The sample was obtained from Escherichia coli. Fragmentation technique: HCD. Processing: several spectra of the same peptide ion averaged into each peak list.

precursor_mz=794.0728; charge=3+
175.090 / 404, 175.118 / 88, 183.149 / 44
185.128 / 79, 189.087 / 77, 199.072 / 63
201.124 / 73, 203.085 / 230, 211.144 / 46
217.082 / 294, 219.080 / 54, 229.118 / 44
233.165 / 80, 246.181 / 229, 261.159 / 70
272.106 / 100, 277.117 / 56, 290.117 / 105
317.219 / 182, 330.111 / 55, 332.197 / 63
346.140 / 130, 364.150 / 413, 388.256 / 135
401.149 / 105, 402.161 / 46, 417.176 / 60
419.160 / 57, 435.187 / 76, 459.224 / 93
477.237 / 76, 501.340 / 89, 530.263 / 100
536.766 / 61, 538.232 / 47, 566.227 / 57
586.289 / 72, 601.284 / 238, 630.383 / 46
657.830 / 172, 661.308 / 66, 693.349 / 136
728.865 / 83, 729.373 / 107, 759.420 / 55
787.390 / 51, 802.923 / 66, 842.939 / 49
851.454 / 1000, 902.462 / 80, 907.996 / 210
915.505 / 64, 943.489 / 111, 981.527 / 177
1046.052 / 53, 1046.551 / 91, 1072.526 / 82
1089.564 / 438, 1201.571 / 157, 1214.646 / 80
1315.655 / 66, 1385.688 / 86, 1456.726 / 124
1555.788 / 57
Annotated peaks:
- 246.181: y2
- 317.219: y3
- 388.256: y4
- 501.340: y5
- 630.383: y6
- 759.420: y7
- 1046.551: y10
- 1214.646: y12
- 802.923: y15++
- 851.454: y16++
- 907.996: y17++
- 981.527: y18++
- 1046.052: y19++
- 1089.564: y20++
- 203.085: b2
- 290.117: b3
- 419.160: b4
- 566.227: b5
- 842.939: y16-NH3++
- 272.106: b3-H2O
- 401.149: b4-H2O
- 661.308: b6-H2O
- 175.090: a2
- 538.232: a5
- 183.149: int(LP-CO)
- 185.128: int(LA)
- 189.087: int(SE-CO)
- 199.072: int(SE-H2O)
- 201.124: int(VE-CO)
- 211.144: int(LP)
- 217.082: int(SE)
- 219.080: int(MS)
- 229.118: int(VE)
- 233.165: int(FL-CO)
- 261.159: int(FL)
- 277.117: int(EF)
- 346.140: int(SEF-H2O)
- 364.150: int(SEF)
- 417.176: int(MGVE)
- 477.237: int(SEFL)
Likeliest peptide: AMSEFLPFSRPAMGVEELAAVK - 0.99
Modified residues: none; Chemical formula: C107H170N26O31S2; Calculated mass: 2379.1967 Da; Share of listed intensity explained: 72%; Cleavages seen: 14 of 21; Organism: Escherichia coli